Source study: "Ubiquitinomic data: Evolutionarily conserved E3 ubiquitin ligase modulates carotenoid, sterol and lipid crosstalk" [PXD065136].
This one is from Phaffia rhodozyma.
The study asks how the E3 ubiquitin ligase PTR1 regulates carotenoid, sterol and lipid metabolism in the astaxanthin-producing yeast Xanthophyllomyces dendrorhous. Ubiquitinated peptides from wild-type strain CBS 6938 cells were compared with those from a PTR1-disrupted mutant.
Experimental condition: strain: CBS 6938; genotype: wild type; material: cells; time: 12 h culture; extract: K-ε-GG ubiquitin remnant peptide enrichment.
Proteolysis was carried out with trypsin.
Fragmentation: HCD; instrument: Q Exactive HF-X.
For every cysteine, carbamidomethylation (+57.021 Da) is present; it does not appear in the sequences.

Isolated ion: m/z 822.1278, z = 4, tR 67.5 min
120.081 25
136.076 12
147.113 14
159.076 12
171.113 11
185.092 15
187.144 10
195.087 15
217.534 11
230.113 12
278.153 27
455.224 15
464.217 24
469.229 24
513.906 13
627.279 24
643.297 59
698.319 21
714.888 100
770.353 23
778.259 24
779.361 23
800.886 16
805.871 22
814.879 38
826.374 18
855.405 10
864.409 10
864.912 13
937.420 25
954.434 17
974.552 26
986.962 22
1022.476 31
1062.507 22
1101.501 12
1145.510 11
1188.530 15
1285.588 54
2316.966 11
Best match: GHTK[GG]SLTETGADSTGAVASDPSFQQAYGEMK
Confidence: probable
Modified residues: a diglycine remnant of ubiquitin on K4
Formula: C137H213N39O53S
Calculated monoisotopic mass: 3284.4892 Da
Explained intensity: 59%
Backbone bonds with an ion: 14 of 30
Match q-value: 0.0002
Measured neutral mass: 3284.482 Da
Residues the ladder does not order: G1-H2, T3-G15, A18-D20, G28-E29
Peak assignments:
y1: 147.113
y2: 278.153
y4: 464.217
y5: 627.279
y6: 698.319
y7: 826.374
y8: 954.434
y9: 1101.501
y10: 1188.530
y11: 1285.588
y11^2: 643.297
b2: 195.087
b15^2: 779.361
b16^2: 814.879
b17^2: 864.409
b15-18^2: 770.353
b16-18^2: 805.871
b17-18^2: 855.405
TG internal: 159.076
AV internal: 171.113
PS internal: 185.092
TGA internal: 230.113
imm(F): 120.081
imm(Y): 136.076
b17^2+i: 864.912